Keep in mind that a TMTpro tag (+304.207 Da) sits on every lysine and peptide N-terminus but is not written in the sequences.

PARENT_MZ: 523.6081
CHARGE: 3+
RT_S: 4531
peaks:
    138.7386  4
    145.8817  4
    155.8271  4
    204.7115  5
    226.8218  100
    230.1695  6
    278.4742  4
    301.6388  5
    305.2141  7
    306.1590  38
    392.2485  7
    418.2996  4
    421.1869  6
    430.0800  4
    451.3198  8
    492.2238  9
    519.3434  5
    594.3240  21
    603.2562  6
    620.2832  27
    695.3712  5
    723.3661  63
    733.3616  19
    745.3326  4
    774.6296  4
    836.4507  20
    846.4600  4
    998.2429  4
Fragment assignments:
  301.6388 y5-18^2+
  305.2141 cleaved tag
  306.1590 y2
  392.2485 b1
  421.1869 y3
  492.2238 y4
  594.3240 b3
  603.2562 y5-17
  620.2832 y5
  695.3712 a4
  723.3661 b4
  733.3616 y6
  836.4507 b5
ID: SMAEIIQADMR - 0.99
Theoretical neutral mass: 1567.8023 Da | Bond coverage: 8 of 10 | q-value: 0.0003 | Order taken from the database: M2-A3, M10-R11

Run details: Protein cleavage by trypsin. Run on Orbitrap Fusion Lumos.